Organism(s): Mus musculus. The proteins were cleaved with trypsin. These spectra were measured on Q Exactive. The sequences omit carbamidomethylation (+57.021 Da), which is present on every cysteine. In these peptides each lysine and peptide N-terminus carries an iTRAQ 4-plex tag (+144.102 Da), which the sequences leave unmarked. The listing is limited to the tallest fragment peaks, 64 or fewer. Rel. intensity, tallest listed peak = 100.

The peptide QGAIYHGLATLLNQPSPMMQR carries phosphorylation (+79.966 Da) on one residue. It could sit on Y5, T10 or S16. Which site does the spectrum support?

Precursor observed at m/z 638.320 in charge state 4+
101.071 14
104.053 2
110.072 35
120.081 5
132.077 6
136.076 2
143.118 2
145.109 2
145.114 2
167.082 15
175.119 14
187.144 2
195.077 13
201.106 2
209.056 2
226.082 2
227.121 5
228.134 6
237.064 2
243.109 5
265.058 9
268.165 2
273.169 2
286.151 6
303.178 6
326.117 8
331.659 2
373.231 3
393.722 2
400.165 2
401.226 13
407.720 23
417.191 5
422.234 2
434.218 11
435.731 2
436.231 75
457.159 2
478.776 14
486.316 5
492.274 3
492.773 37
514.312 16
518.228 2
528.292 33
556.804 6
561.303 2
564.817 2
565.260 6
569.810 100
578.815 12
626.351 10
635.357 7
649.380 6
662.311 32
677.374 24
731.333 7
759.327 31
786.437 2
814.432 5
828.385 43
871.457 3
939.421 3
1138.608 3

b(10)(2+) at 578.815 and b(11)(2+) at 635.357 can be explained by S16 but not by T10. Agreement with b(7)(2+) at 436.231, b(8)(2+) at 492.773 and b(9)(2+) at 528.292 is found for S16 but not for Y5. The modification lies on S16, hence QGAIYHGLATLLNQPS[Phospho]PMMQR.

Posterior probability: 99%
Annotation:
mz,ion
101.071,imm. Q
104.053,imm. M
110.072,imm. H
136.076,imm. Y
145.109,whole tag
175.119,y(1)
228.134,internal LN
237.064,internal PS[Phospho]-CO
243.109,internal NQ
265.058,internal PS[Phospho]
273.169,b(1)
286.151,y(2)-NH3
303.178,y(2)
331.659,y(5)(2+)
373.231,a(3)
401.226,b(3)
407.720,b(6)(2+)
417.191,y(3)-NH3
434.218,y(3)
436.231,b(7)(2+)
486.316,a(4)
492.773,b(8)(2+)
514.312,b(4)
528.292,b(9)(2+)
565.260,y(4)
569.810,b(10)-H2O(2+)
578.815,b(10)(2+)
626.351,b(11)-H2O(2+)
635.357,b(11)(2+)
649.380,a(5)
662.311,y(5)
677.374,b(5)
731.333,y(6)-H3PO4
786.437,a(6)
814.432,b(6)
828.385,y(7)-H3PO4
871.457,b(7)
1138.608,b(10)-H2O